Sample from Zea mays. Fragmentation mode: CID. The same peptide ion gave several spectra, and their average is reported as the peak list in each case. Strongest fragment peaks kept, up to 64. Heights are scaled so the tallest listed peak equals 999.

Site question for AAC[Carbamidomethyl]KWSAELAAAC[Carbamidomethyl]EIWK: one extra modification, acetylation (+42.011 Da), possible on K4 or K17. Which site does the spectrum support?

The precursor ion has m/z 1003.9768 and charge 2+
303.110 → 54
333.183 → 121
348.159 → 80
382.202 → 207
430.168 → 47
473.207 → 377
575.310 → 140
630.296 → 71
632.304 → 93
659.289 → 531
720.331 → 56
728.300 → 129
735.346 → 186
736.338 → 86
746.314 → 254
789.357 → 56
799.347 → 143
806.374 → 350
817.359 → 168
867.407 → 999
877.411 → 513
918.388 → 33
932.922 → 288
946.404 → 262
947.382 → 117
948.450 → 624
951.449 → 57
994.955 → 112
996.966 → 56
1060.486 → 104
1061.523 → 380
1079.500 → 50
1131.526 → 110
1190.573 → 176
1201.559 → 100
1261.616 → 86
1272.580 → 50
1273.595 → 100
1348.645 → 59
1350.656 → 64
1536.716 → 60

Checked against b5 at 659.289, y7 at 877.411 and y8 at 948.450: K4 fits, no fit for K17. With the modification at K4, the peptide reads AAC[Carbamidomethyl]K[Acetyl]WSAELAAAC[Carbamidomethyl]EIWK.

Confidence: 99%
Fragment annotation: {"b3": 303.11, "y2": 333.18, "b4": 473.21, "y4": 575.31, "b5": 659.29, "b6-H2O": 728.30, "y5": 735.35, "y5 iso1": 736.34, "b6": 746.31, "y6-NH3": 789.36, "b7-H2O": 799.35, "y6": 806.37, "b7": 817.36, "y7": 877.41, "y15 2+": 932.92, "b8": 946.40, "y8": 948.45, "precursor-H2O 2+": 994.96, "y9": 1061.52, "y10": 1190.57, "b11": 1201.56, "y11": 1261.62, "b12": 1272.58, "y12": 1348.65}